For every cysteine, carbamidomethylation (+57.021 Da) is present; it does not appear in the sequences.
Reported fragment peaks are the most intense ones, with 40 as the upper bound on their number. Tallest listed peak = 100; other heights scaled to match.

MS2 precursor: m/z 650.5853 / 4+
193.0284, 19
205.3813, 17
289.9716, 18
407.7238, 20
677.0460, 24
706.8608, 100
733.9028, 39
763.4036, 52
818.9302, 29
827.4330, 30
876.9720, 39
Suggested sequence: GSSLSTSQVVQIGAATASALAYSHHR
Match probability: 0.60
Runners-up: none of these (0.40)
Observed mass: 2598.312 Da
Peak labels:
193.0284, 19 = unknown
205.3813, 17 = unknown
289.9716, 18 = unknown
407.7238, 20 = unknown
677.0460, 24 = unknown
706.8608, 100 = y14++
733.9028, 39 = unknown
763.4036, 52 = y15++
818.9302, 29 = unknown
827.4330, 30 = y16++
876.9720, 39 = y17++

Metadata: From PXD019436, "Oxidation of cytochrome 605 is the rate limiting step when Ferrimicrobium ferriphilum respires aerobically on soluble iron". Sample species: Ferrimicrobium acidiphilum DSM 19497. Experimental condition: strain: DSM 19497; material: cells. Proteins were cut into peptides with trypsin. Spectra from Orbitrap Fusion, fragmentation method HCD.